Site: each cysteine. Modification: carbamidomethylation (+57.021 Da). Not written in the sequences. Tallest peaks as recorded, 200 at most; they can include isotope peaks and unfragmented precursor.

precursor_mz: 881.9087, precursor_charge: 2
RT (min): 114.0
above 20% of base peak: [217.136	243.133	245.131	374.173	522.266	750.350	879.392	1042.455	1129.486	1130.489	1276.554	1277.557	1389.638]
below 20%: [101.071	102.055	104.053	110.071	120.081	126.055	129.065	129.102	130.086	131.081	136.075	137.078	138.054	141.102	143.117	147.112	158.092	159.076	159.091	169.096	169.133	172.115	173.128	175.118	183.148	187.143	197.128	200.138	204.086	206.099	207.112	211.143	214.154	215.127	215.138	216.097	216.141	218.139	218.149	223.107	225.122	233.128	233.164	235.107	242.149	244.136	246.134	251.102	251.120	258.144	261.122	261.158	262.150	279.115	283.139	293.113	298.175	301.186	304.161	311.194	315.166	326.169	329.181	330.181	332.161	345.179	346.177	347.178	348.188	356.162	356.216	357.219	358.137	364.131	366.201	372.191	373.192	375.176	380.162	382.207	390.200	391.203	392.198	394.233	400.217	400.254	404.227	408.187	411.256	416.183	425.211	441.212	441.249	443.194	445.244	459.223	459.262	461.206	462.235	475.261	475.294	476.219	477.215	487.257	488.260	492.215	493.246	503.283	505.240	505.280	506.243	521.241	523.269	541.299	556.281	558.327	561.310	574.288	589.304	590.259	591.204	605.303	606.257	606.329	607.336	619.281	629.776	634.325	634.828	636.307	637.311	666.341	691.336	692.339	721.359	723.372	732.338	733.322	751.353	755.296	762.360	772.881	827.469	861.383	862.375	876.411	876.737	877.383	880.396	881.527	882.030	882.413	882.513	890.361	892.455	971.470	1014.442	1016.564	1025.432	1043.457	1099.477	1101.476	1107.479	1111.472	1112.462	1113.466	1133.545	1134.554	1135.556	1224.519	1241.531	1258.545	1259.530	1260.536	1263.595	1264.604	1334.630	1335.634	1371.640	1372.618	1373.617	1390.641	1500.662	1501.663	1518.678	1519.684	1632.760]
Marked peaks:
y1	175.118
y2	262.150
y3	425.211
y4	522.266
y5	636.307
y6	750.350
y7	879.392
y8	1042.455
y9	1129.486
y10	1276.554
y11	1389.638
y12	1518.678
b2	245.131
b3	374.173
b4	487.257
b5	634.325
b6	721.359
y1-NH3	158.092
y3-NH3	408.187
y4-NH3	505.240
y5-NH3	619.281
y6-H2O	732.338
y6-NH3	733.322
y7-H2O	861.383
y8-NH3	1025.432
y9-H2O	1111.472
y9-NH3	1112.462
y10-H2O	1258.545
y10-NH3	1259.530
y10-H2O 2+	629.776
y11-NH3	1372.618
y12-H2O	1500.662
b3-H2O	356.162
b10-NH3	1224.519
a2	217.136
a3	346.177
a4	459.262
a5	606.329
int(FS-CO)	207.112
int(LE-CO)	215.138
int(SY-CO)	223.107
int(LE-H2O)	225.122
int(PY-CO)	233.128
int(LF-CO)	233.164
int(FS)	235.107
int(LE)	243.133
int(SY)	251.102
int(PY)	261.122
int(LF)	261.158
int(YE)	293.113
int(LFS-H2O)	330.181
int(LFS)	348.188
int(LEL)	356.216
int(ENN)	358.137
int(ELF-H2O)	372.191
int(ELF)	390.200
int(LELF)	503.283
imm E	102.055
imm M	104.053
imm F	120.081
imm Y	136.075
imm Y 13C	137.078
int(LE-CO) 13C	216.141
a2 13C	218.139
int(LE) 13C	244.136
b2 13C	246.134
int(LEL) 13C	357.219
int(ELF-H2O) 13C	373.192
b3 13C	375.176
int(ELF) 13C	391.203
b4 13C	488.260
y4-NH3 13C	506.243
y4 13C	523.269
a5 13C	607.336
y5 13C	637.311
y6 13C	751.353
y7 13C	880.396
y8 13C	1043.457
y9-NH3 13C	1113.466
y9 13C	1130.489
y10-NH3 13C	1260.536
y10 13C	1277.557
y11-NH3 13C	1373.617
y11 13C	1390.641
y12-H2O 13C	1501.663
y12 13C	1519.684
Match: MLELFSYENNPYSR
Posterior probability: 0.99
Intensity explained: 84%; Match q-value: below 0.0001; Measured neutral mass: 1761.803 Da; Order not fixed by the main ion series: M1-L2
Apparently also in the isolation window: RIWFGIATAHDFESHDDITEER/3 at m/z 882.42, with y2 304.161, y6 762.360, y7 877.383, y8 1014.442, b9 1016.564, y9 1101.476

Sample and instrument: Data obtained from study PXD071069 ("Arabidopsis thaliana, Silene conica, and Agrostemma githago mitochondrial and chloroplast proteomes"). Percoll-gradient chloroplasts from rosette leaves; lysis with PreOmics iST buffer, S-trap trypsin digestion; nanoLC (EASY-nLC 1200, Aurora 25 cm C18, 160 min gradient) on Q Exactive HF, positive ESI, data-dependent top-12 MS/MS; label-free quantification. Proteolysis: trypsin. Fragmentation was carried out by HCD, with Q Exactive HF as the instrument.